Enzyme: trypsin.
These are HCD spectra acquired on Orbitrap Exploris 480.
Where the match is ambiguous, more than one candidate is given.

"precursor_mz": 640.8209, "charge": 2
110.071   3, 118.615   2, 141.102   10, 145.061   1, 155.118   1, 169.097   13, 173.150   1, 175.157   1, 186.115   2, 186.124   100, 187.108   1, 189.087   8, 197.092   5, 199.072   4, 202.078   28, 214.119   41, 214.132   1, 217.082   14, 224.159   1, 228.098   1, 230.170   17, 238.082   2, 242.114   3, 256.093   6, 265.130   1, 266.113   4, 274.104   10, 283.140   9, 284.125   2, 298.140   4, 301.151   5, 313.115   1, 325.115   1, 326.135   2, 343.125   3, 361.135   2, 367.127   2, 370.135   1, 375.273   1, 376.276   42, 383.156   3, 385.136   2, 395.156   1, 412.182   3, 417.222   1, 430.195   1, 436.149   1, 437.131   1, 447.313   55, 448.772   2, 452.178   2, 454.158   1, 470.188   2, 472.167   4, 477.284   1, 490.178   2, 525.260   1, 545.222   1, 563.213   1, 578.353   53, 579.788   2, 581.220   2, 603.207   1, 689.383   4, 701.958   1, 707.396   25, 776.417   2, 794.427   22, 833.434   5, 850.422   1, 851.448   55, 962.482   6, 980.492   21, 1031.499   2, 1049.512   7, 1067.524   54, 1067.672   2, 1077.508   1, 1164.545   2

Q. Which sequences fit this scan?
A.
1. NVSEGSEMAK(+229.16) | very high

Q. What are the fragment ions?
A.
| m/z | ion |
|---|---|
| 145.061 | int GS |
| 169.097 | int VS-H2O |
| 186.124 | a2 |
| 187.108 | int VS |
| 189.087 | int SE-CO |
| 197.092 | b2-NH3 |
| 199.072 | int SE-H2O |
| 214.119 | b2 |
| 217.082 | int SE |
| 230.170 | whole tag |
| 256.093 | int SEG-H2O |
| 274.104 | int SEG |
| 283.140 | b3-H2O |
| 284.125 | b3-NH3 |
| 301.151 | b3 |
| 361.135 | int SEGS |
| 376.276 | y1 |
| 412.182 | b4-H2O |
| 417.222 | y6-H2O²⁺ |
| 430.195 | b4 |
| 447.313 | y2 |
| 470.188 | b5-NH3 |
| 525.260 | y8-H2O²⁺ |
| 578.353 | y3 |
| 689.383 | y4-H2O |
| 707.396 | y4 |
| 776.417 | y5-H2O |
| 794.427 | y5 |
| 833.434 | y6-H2O |
| 851.448 | y6 |
| 962.482 | y7-H2O |
| 980.492 | y7 |
| 1049.512 | y8-H2O |
| 1067.524 | y8 |

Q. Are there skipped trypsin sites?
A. No.

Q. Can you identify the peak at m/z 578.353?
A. The peak at m/z 578.353 is y3: the last 3 residues (MAK), charge 1+.

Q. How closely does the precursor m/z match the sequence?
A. The calculated m/z comes out at 640.8213, for an error of -0.7 ppm.

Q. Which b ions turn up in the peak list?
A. b2, b3 and b4.